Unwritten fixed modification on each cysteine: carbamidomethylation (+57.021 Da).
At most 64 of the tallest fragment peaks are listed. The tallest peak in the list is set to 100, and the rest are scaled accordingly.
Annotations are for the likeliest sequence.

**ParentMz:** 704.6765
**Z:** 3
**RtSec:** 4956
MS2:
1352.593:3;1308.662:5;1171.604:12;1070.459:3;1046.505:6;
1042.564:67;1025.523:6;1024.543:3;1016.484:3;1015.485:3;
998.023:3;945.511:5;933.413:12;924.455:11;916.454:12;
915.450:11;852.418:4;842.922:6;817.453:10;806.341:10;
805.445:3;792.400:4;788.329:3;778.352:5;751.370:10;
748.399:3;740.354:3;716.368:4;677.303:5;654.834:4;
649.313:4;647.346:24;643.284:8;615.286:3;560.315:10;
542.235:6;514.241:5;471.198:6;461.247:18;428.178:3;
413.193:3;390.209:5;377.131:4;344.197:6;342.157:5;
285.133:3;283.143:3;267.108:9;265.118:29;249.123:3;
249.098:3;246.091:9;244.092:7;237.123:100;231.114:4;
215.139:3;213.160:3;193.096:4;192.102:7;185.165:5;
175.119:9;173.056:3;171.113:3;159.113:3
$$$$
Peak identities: y1 +R = 175.119; y3 +TN = 390.209; y4 +A = 461.247; y5 +V = 560.315; y6 +S = 647.346; y8 +GL = 817.453; y10 +GA = 945.511; y11 +P = 1042.564; y12 +E = 1171.604; y13 +H = 1308.662; y13^2 = 654.834; y16^2 +AGF = 792.400; y17^2 +T = 842.922; y18^2 +Y = 924.455; b2 +TY = 265.118; b3 +Y = 428.178; b9 = 1070.459; b13 = 1352.593; y18-H2O^2 = 915.450; a2 = 237.123; int. GL = 171.113; int. HE-H2O = 249.098; int. HE = 267.108; int. FH = 285.133; int. GFH = 342.157; int. AGFH = 413.193; int. GFHE = 471.198
Sequence: TYYTAGFHEPGAGLSVATNR
Reliability: 99%
Modified residues: none | Elemental formula: C94H138N26O30 | Calculated monoisotopic mass: 2111.0072 Da | Explained intensity: 66% | Backbone bonds with an ion: 14 of 19 | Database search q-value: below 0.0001 | From protein: Bacterial extracellular solute-binding protein, family 7 (SPO2573, Q5LQB9) | Protein positions: 233-252 | Species: Ruegeria pomeroyi | Order not fixed by the main ion series: T1-Y2, A5-F7, G11-A12, T18-N19

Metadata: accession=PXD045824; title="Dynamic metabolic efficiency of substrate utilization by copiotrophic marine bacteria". Species listed for the study: Alteromonas macleodii and Ruegeria pomeroyi DSS-3. Sample details: strain: DSS-3; material: cells; medium: glucose + acetate. Proteolytic enzyme: trypsin. What were the spectra measured on? Orbitrap Fusion.